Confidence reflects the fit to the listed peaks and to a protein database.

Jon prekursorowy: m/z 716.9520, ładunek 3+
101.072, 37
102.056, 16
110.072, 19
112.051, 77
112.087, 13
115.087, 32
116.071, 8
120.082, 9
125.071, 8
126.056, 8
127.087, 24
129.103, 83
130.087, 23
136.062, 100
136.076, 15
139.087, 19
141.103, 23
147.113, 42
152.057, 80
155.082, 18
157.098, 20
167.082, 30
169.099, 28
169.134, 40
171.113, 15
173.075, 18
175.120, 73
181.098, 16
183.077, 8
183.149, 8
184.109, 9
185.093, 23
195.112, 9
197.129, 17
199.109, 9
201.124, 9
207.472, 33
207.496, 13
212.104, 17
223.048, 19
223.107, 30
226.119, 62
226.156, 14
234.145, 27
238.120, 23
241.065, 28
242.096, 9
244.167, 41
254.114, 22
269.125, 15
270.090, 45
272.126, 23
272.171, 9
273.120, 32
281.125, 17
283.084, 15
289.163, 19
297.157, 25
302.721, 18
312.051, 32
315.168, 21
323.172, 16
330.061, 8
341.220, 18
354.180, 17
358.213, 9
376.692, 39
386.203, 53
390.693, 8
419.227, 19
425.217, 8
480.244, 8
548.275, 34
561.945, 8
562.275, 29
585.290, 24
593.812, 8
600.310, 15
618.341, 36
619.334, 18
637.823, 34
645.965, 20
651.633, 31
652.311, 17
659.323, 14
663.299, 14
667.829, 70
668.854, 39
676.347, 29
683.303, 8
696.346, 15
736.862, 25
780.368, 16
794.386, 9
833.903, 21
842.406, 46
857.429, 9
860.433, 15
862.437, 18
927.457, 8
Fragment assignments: {"y1 +K": 147.113, "y2 +S": 234.145, "y4 +GQ": 419.227, "y5 +E": 548.275, "y6 +D": 663.299, "y8 +AK": 862.437, "y9^2+ +P": 480.244, "y11^2+ +RA": 593.812, "y14^2+ +GND": 736.862, "y16^2+ +PN": 842.406, "y16^3+": 561.945, "y1-H2O": 129.103, "y1-NH3": 130.087, "y11-NH3^2+": 585.290, "y16-NH3^2+": 833.903, "imm. Q": 101.072, "imm. E": 102.056, "imm. R-NH3": 112.087}
Putative peptide: S[+79.9663]MS[+79.9663]PNGNDRAPAKDEGQSK
Posterior probability: 90%
Mods: phosphorylation on S1 and phosphorylation on S3 | Chemical formula: C78H131N27O38P2S | Monoisotopic mass: 2147.8344 Da | Cleavages seen: 10 of 18 | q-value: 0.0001 | Measured neutral mass: 2147.834 Da | Order not fixed by the main ion series: S1-S3, P4-N5, G6-D8, R9-A10, A12-K13, G16-Q17

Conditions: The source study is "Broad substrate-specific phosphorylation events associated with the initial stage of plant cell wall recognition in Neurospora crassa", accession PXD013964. Material from Neurospora crassa was analysed. Sample conditions: strain: FGSC 2489; genotype: wild type; medium: Vogel's salts, pre-grown on 2% sucrose; treatment: D-glucose; dose: 2 mM; time: 2 minute; extract: IMAC phosphopeptide enrichment. The peptides result from digestion with trypsin. Tandem mass spectra were obtained on Q Exactive.